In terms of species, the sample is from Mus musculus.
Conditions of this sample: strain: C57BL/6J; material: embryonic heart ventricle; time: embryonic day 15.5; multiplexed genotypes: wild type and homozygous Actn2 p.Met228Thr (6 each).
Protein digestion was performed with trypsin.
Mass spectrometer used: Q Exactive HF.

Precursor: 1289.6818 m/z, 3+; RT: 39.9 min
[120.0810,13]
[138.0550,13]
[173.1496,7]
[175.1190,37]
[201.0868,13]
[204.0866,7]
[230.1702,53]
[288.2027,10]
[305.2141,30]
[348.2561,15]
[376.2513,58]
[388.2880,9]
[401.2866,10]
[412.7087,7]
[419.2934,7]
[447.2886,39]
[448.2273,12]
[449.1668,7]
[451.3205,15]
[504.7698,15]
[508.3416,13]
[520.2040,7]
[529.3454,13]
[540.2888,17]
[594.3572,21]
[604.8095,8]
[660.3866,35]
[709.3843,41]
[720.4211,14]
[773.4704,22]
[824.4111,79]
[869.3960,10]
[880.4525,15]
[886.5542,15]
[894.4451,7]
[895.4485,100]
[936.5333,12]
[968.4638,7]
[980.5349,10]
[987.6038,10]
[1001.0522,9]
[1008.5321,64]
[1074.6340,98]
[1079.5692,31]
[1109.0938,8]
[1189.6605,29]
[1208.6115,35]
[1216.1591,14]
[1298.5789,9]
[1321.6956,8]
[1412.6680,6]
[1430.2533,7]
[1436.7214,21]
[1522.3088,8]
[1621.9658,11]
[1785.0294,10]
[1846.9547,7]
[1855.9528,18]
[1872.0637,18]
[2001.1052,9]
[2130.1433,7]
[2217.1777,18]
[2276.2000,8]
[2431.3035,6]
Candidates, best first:
1. (+304.21)-AAFDDAIAELDTLSEESYK(+304.21)DSTLIMQLLR: 0.99
PTMs: a TMTpro tag on the N-terminus and a TMTpro tag on K19
Elemental formula: C158[13C]14H278N36[15N]4O57S
Intensity explained: 79%
Bond coverage: 27 of 28
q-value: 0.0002
Residues whose order the peaks leave open: T12-L13
Explained peaks: 120.0810 [immonium F] | 175.1190 [y1] | 201.0868 [int(AE)] | 288.2027 [y2] | 305.2141 [tag ion] | 348.2561 [a1] | 376.2513 [b1] | 401.2866 [y3] | 419.2934 [a2] | 447.2886 [b2] | 449.1668 [int(AFDD)] | 529.3454 [y4] | 594.3572 [b3] | 660.3866 [y5] | 709.3843 [b4] | 773.4704 [y6] | 824.4111 [b5] | 886.5542 [y7] | 895.4485 [b6] | 936.5333 [y13 2+] | 980.5349 [a7] | 987.6038 [y8] | 1001.0522 [y14 2+] | 1008.5321 [b7] | 1074.6340 [y9] | 1079.5692 [b8] | 1109.0938 [y16 2+] | 1189.6605 [y10] | 1208.6115 [b9] | 1216.1591 [y18 2+] | 1321.6956 [b10] | 1430.2533 [y22 2+] | 1436.7214 [b11] | 1522.3088 [y24 2+] | 1621.9658 [y11] | 1785.0294 [y12] | 1846.9547 [b28 2+] | 1872.0637 [y13] | 2001.1052 [y14] | 2130.1433 [y15] | 2217.1777 [y16] | 2431.3035 [y18]